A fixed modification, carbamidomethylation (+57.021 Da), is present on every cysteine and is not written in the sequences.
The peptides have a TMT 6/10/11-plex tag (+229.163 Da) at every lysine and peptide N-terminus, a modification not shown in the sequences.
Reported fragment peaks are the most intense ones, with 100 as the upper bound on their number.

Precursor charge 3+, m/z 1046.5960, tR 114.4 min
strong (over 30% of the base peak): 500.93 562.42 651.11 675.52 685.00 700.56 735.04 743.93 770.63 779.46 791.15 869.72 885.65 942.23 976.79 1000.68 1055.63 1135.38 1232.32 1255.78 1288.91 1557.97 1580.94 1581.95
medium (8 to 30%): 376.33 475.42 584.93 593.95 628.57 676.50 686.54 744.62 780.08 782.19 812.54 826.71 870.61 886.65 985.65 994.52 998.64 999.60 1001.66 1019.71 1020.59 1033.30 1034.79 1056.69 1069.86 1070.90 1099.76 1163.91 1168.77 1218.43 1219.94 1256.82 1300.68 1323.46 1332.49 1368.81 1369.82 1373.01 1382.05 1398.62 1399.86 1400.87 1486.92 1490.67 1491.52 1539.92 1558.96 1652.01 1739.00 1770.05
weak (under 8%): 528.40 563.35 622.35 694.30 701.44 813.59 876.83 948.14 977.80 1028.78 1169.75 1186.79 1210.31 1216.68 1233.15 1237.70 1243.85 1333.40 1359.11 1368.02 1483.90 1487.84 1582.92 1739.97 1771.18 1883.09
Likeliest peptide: IKGGADVSGGVSAPDISLGEGHLSVK (confidence 0.99)
Modifications: only the fixed ones | Elemental formula: C129[13C]12H236N33[15N]3O43 | Calculated mass: 3136.7701 Da | Share of listed intensity explained: 86% | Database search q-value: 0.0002 | From protein: Neuroblast differentiation-associated protein AHNAK (AHNAK, Q09666)
Peak annotations:
- 376.33: y1
- 475.42: y2
- 500.93: b6²⁺
- 528.40: y8²⁺
- 562.42: y3
- 563.35: y3 isotope
- 584.93: y9²⁺ or b8-H2O²⁺
- 593.95: b8²⁺
- 622.35: b9²⁺
- 628.57: y10²⁺
- 651.11: b10²⁺
- 675.52: y4
- 676.50: y4 isotope
- 685.00: y11²⁺
- 700.56: b2
- 701.44: b2 isotope
- 743.93: b12²⁺
- 770.63: b13-H2O²⁺
- 779.46: b13²⁺
- 782.19: y13-H2O²⁺
- 791.15: y13²⁺
- 812.54: y5
- 813.59: y5 isotope
- 826.71: y14²⁺
- 869.72: y6
- 870.61: y6 isotope
- 885.65: b5 or b15²⁺
- 942.23: b16²⁺
- 948.14: y17²⁺
- 976.79: y18²⁺
- 985.65: b17²⁺
- 998.64: y7
- 999.60: y7 isotope
- 1000.68: b6
- 1001.66: b6 isotope
- 1033.30: b18-H2O²⁺
- 1055.63: y8
- 1056.69: y8 isotope
- 1069.86: y20²⁺
- 1099.76: b7
- 1135.38: b20²⁺
- 1163.91: b21²⁺
- 1168.77: y9
- 1186.79: b8
- 1219.94: y24²⁺
- 1232.32: b22²⁺
- 1237.70: y10-H2O
- 1243.85: b9
- 1255.78: y10
- 1256.82: y10 isotope
- 1288.91: b23²⁺
- 1300.68: b10
- 1323.46: b24-H2O²⁺
- 1332.49: b24²⁺
- 1368.81: y11
- 1369.82: y11 isotope
- 1373.01: b25-H2O²⁺
- 1382.05: b25²⁺
- 1398.62: y25²⁺
- 1399.86: b11
- 1400.87: b11 isotope
- 1483.90: y12
- 1486.92: b12
- 1487.84: b12 isotope
- 1539.92: b13-H2O
- 1557.97: b13
- 1558.96: b13 isotope
- 1580.94: y13
- 1581.95: y13 isotope
- 1652.01: y14
- 1739.00: y15
- 1739.97: y15 isotope
- 1770.05: b15
- 1771.18: b15 isotope
- 1883.09: b16

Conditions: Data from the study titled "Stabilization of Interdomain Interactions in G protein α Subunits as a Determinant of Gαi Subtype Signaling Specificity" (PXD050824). This sample is of Homo sapiens origin. For digestion, trypsin was used. Tandem mass spectra were obtained on Orbitrap Fusion by means of CID fragmentation. Fragment tolerance: 0.5 m/z.